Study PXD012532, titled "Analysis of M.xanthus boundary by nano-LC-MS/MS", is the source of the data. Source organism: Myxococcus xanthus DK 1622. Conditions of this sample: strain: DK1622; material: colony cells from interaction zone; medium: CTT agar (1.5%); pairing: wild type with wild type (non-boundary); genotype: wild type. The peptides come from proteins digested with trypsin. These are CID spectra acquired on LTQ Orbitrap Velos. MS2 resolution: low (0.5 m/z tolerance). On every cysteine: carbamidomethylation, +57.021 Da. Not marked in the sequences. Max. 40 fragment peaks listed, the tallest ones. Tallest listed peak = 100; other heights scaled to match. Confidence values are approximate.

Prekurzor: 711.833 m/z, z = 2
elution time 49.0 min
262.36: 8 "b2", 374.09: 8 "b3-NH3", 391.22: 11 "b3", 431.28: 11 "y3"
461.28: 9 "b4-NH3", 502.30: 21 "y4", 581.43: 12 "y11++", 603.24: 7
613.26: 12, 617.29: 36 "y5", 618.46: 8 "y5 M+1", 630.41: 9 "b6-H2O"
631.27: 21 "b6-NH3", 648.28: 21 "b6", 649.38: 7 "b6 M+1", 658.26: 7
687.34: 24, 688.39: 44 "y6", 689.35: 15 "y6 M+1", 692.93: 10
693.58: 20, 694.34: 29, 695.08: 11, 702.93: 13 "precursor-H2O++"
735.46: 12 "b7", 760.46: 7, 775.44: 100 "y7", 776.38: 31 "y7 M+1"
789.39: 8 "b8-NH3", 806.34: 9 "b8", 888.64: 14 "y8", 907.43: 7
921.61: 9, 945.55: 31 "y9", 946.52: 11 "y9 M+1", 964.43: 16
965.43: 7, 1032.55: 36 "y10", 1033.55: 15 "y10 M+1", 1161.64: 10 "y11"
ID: FNESGLSADAQQR - secure
Mods: none | Theoretical neutral mass: 1421.6535 Da | Bonds covered: 9 of 12 | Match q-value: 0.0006 | Source protein: OmpA family protein (MXAN_5152, Q1D218) | Organism: Myxococcus xanthus | Order not fixed by the main ion series: F1-N2, Q11-R13